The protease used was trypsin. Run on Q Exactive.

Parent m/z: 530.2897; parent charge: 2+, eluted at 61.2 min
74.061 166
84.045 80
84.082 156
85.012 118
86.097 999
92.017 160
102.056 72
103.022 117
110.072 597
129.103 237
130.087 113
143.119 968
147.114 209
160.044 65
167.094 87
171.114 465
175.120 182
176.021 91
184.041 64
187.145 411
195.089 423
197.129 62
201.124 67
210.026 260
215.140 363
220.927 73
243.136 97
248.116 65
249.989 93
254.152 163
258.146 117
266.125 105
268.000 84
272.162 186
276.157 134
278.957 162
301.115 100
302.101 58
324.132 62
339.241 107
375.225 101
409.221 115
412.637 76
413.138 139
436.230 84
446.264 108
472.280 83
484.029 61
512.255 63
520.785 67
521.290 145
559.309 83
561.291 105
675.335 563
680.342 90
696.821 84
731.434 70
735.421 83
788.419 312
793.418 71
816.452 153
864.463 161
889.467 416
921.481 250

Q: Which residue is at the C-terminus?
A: It is lysine (K).

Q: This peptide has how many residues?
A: It has 10 residues.

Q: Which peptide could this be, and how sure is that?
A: GLTLNDAVEK
Certainty: 99%

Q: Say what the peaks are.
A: 74.06 is immonium T, 84.05 is immonium E-H2O, 84.08 is immonium K-NH3, 86.10 is immonium L/I, 102.06 is immonium E, 129.10 is y1-H2O+, 130.09 is y1-NH3+, 143.12 is a2+, 147.11 is y1+, 171.11 is b2+, 187.15 is internal LT-CO, 197.13 is internal LT-H2O, 215.14 is internal LT, 254.15 is b3-H2O+, 258.15 is y2-H2O+, 272.16 is b3+, 276.16 is y2+, 301.12 is internal NDA, 375.23 is y3+, 436.23 is y8-H2O++, 446.26 is y4+, 521.29 is precursor-H2O++, 561.29 is y5+, 675.34 is y6+, 788.42 is y7+, 889.47 is y8+

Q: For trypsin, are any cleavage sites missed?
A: Count: 0.

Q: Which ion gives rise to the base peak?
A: Identity of m/z 86.097: immonium L/I - the immonium ion of leucine or isoleucine.

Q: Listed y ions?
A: y1, y2, y3, y4, y5, y6, y7 and y8.

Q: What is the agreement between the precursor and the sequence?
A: The calculated value is m/z 530.2877, and the resulting error is +3.8 ppm.